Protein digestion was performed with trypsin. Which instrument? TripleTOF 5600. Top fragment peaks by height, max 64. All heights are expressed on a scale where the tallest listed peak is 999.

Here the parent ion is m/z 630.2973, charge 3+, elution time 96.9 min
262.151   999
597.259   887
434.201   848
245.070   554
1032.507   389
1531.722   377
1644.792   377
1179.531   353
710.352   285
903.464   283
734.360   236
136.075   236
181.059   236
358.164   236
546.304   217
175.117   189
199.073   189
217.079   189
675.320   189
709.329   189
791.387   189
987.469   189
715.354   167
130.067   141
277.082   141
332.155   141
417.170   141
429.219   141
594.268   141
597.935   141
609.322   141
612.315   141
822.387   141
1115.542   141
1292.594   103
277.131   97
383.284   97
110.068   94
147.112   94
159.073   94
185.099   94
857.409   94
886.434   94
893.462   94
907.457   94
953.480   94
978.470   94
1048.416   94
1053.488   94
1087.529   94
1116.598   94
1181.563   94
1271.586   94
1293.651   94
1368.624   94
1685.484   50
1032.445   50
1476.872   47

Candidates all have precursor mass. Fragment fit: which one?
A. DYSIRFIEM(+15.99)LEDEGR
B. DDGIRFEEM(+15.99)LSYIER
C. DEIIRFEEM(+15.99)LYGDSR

C, peptide DEIIRFEEM(+15.99)LYGDSR. Number of matched b and y ions: 1 for A, 1 for B and 12 for C.

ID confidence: 0.99
Matched peaks: y1 175.117, y2 262.151, y4 434.201, y5 597.259, y6 710.352, y12 1531.722, y13 1644.792, b3 358.164, b7 903.464, b8 1032.507, b9 1179.531, b10 1292.594, y4-NH3 417.170, b7-NH3 886.434, b9-CH4SO 1115.542, a2 217.079, internal IRFE 546.304, imm. Y 136.075